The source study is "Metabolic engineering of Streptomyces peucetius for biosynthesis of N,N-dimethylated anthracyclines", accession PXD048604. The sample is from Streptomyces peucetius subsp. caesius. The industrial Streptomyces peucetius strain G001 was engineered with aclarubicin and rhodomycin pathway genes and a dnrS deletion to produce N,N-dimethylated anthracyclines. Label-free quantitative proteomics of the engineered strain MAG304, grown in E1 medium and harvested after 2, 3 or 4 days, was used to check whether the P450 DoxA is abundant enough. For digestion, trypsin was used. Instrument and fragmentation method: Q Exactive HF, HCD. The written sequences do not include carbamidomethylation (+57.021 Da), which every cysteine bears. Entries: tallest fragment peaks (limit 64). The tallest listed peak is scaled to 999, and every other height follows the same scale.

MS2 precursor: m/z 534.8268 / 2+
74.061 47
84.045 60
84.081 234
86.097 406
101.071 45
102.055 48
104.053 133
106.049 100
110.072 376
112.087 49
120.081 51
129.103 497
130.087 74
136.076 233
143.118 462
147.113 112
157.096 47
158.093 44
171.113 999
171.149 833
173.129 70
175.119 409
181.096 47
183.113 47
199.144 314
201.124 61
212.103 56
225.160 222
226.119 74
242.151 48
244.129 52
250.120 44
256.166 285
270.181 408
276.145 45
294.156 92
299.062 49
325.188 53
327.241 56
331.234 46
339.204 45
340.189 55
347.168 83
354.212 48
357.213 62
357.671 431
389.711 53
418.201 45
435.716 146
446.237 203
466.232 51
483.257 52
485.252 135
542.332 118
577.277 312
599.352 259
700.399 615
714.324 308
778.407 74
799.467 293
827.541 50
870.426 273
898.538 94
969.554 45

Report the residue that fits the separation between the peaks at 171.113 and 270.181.
They sit 99.068 apart, and that matches valine (V) (residue mass 99.068).

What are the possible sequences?
VAVVTGPNLAK
Match confidence: high, 99%

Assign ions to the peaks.
171.113 -> b2+; 700.399 -> y7+; 129.103 -> y1-H2O+; 143.118 -> a2+; 270.181 -> b3+; 86.097 -> imm. L/I; 799.467 -> y8+; 599.352 -> y6+; 84.081 -> imm. K-NH3; 542.332 -> y5+; 147.113 -> y1+; 898.538 -> y9+; 130.087 -> y1-NH3+; 357.213 -> internal-VVTG; 201.124 -> y2-NH3+; 325.188 -> internal-PNL; 74.061 -> imm. T; 331.234 -> y3+